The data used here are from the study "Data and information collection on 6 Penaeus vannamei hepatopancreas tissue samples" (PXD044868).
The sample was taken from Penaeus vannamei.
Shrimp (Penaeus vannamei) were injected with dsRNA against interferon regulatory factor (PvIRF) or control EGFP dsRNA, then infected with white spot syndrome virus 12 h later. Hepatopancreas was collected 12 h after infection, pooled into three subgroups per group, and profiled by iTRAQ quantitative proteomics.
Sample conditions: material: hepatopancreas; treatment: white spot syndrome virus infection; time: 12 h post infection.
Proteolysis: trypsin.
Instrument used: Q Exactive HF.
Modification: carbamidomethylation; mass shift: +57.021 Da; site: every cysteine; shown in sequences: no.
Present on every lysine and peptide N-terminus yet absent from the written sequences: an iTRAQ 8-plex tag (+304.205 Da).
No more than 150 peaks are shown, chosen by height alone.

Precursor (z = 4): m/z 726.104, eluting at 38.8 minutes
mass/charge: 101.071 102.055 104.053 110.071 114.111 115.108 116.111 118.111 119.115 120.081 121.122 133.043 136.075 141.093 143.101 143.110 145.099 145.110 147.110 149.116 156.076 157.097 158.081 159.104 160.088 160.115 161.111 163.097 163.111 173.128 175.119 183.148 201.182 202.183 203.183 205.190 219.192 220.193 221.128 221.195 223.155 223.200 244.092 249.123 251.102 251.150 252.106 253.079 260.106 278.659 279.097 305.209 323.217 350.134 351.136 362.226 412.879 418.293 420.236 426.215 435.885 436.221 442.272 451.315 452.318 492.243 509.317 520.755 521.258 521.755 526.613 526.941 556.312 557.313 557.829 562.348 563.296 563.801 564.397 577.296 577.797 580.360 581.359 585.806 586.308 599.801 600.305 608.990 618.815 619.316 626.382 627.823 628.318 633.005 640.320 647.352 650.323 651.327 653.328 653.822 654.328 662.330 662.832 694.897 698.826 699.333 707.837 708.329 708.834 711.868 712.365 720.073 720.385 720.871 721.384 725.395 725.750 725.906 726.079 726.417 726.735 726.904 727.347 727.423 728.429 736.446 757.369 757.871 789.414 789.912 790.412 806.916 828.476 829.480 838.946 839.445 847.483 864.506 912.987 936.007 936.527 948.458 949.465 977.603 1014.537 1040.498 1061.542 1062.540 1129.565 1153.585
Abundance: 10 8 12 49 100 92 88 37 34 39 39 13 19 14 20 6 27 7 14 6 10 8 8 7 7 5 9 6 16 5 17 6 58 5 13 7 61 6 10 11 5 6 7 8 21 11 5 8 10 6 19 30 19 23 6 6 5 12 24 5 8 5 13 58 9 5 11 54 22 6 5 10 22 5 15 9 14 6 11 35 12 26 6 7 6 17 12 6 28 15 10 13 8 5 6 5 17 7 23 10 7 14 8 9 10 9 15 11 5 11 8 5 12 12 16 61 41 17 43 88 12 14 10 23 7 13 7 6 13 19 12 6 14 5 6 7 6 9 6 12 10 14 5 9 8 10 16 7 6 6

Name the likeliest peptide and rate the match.
1. HNPSEGGGITCVMQDGETFEK [99%]

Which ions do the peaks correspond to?
101.071 is imm Q | 102.055 is imm E | 104.053 is imm M | 110.071 is imm H | 114.111 is reporter ion | 115.108 is reporter ion | 116.111 is reporter ion | 118.111 is reporter ion | 119.115 is reporter ion | 121.122 is reporter ion | 133.043 is imm C(cam) | 244.092 is internal EGG | 278.659 is b2^2 | 305.209 is tag ion | 426.215 is b5-18^2 | 442.272 is b1 | 451.315 is y1 | 452.318 is y1 13C | 492.243 is b7^2 | 520.755 is b8^2 | 521.258 is b8^2 13C | 521.755 is b8^2 13C2 | 556.312 is b2 | 557.313 is b2 13C | 562.348 is y2-18 | 577.296 is b9^2 | 577.797 is b9^2 13C | 580.360 is y2 | 581.359 is y2 13C | 618.815 is b10-18^2 | 619.316 is b10-18^2 13C | 627.823 is b10^2 | 698.826 is b11-18^2 | 699.333 is b11-18^2 13C | 707.837 is b11^2 | 757.369 is b12^2 | 757.871 is b12^2 13C | 828.476 is y4 | 829.480 is y4 13C | 1014.537 is y6 | 1040.498 is b8 | 1129.565 is y7 | 1153.585 is b9

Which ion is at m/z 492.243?
For m/z 492.243, the assignment is b7^2: the first 7 residues (HNPSEGG), charge 2+.

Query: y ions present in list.
y1, y2, y4, y6 and y7.

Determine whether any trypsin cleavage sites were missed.
No missed cleavages.